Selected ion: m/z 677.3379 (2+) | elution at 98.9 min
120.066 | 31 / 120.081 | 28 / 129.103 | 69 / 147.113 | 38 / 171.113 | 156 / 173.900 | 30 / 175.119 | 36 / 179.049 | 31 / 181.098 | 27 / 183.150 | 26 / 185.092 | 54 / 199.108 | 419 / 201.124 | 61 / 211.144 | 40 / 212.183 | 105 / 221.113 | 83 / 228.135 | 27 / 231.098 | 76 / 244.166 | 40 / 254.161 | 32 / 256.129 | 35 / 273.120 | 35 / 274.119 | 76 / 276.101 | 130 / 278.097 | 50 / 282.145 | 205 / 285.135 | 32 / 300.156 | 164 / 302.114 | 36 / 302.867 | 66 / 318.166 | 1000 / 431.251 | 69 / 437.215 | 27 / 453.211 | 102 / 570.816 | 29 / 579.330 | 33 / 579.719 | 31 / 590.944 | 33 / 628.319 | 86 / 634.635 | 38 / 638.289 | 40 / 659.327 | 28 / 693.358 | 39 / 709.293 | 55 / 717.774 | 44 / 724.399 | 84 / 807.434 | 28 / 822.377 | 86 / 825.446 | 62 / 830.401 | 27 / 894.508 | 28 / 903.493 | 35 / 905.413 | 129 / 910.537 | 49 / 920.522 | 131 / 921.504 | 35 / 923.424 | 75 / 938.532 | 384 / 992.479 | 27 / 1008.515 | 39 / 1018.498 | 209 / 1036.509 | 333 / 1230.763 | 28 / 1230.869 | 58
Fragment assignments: 120.066 -> y1, 171.113 -> int(PT-CO), 181.098 -> int(PT-H2O), 183.150 -> int(LP-CO), 199.108 -> int(PT), 211.144 -> int(LP), 221.113 -> y2, 300.156 -> y3-H2O, 318.166 -> y3, 431.251 -> y4, 453.211 -> b8-H2O++, 709.293 -> b6, 724.399 -> b7-H3PO4, 822.377 -> b7, 825.446 -> b8-H3PO4, 905.413 -> b8-H2O, 923.424 -> b8, 938.532 -> b9-H3PO4, 1008.515 -> a9, 1018.498 -> b9-H2O, 1036.509 -> b9
Candidate sequences:
- KLS[Phospho]GDQITLPTT	very high, 99%
Modified residues: phosphorylation on S3; Chemical formula: C55H97N14O23P; Monoisotopic mass: 1352.6589 Da; Backbone bonds with an ion: 6 of 11; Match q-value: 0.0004; Organism: Homo sapiens; Order not fixed by the main ion series: K1-Q6

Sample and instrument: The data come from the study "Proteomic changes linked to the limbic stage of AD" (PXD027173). Sampled organism(s): Homo sapiens. Sample details: material: brain tissue, entorhinal cortex; clinical group: Alzheimer's disease (Braak stage III-IV); extract: Fe(III)-IMAC phosphopeptide enrichment. Peptides were produced with trypsin as the protease. Instrument = Q Exactive HF; fragmentation = HCD.